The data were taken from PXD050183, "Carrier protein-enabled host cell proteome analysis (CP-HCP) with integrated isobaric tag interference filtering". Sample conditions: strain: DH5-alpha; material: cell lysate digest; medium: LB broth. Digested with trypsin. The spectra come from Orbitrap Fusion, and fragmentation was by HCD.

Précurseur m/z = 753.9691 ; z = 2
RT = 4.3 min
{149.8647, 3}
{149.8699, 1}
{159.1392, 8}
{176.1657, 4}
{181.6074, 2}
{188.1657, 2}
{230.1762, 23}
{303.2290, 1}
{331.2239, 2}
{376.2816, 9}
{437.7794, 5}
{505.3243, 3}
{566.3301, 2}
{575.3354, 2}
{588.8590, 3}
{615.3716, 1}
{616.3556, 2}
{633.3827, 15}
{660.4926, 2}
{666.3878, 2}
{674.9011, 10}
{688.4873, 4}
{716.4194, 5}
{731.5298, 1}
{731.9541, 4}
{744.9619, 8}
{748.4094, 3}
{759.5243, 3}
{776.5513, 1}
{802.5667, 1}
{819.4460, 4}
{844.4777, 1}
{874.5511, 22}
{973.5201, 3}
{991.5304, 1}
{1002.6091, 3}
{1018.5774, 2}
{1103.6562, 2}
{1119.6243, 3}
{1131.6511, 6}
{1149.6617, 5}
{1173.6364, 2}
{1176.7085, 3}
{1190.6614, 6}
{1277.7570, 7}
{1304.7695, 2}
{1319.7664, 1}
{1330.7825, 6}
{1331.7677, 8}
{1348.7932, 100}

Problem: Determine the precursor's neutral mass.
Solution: 1505.924 Da. Working: subtract the proton mass 1.00728 from the m/z, then multiply by 2.

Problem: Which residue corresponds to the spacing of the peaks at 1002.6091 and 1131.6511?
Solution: The spacing comes out at 129.0420. That corresponds to glutamate (E), residue mass 129.0426.

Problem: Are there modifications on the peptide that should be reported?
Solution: Yes, as follows: a TMT 6/10/11-plex tag on the N-terminus, a TMT 6/10/11-plex tag on K2 and a TMT 6/10/11-plex tag on K7.

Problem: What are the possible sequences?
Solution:
#1 (tmt)-TK(tmt)ADQEK(tmt), 0.99

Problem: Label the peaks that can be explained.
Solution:
303.2290: a1
331.2239: b1
376.2816: y1
437.7794: b4^2+
505.3243: y2
566.3301: b6^2+
588.8590: y6^2+
615.3716: y3-H2O
616.3556: y3-NH3
633.3827: y3
660.4926: a2
688.4873: b2
731.5298: a3
744.9619: prec-H2O^2+
748.4094: y4
759.5243: b3
819.4460: y5
874.5511: b4
1002.6091: b5
1103.6562: a6
1131.6511: b6
1176.7085: y6

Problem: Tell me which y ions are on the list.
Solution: y1, y2, y3, y4, y5 and y6.

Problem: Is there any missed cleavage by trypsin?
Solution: 1: after K2.